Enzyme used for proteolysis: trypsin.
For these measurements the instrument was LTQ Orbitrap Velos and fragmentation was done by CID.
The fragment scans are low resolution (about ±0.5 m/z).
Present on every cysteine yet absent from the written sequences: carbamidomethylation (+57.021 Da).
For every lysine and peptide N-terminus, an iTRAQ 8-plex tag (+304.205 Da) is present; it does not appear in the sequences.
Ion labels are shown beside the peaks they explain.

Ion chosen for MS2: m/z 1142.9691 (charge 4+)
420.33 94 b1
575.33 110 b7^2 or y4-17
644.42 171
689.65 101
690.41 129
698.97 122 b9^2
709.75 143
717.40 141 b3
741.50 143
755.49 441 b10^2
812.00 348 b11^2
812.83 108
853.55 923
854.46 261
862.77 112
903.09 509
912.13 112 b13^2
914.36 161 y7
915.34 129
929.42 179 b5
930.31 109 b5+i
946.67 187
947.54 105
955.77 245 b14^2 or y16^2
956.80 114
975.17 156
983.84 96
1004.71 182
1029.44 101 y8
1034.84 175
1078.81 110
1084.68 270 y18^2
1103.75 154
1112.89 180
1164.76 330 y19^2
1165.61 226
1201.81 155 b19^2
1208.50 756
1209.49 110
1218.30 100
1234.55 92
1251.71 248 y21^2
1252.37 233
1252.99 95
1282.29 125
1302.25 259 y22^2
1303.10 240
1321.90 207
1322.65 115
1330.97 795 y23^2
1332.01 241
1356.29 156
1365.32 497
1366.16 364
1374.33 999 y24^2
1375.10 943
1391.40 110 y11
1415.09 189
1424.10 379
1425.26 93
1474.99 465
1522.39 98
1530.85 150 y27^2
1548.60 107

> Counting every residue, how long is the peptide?
It contains 37 residues.

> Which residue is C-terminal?
Arginine, i.e. R.

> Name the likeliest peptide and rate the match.
DHCPDGYSCLLTVSGTSSCCPFSEGVSCDDGQHCCPR
Posterior probability: 90%
Not ruled out: none found

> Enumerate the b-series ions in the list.
b1, b3, b5, b9, b10, b11, b13 and b19.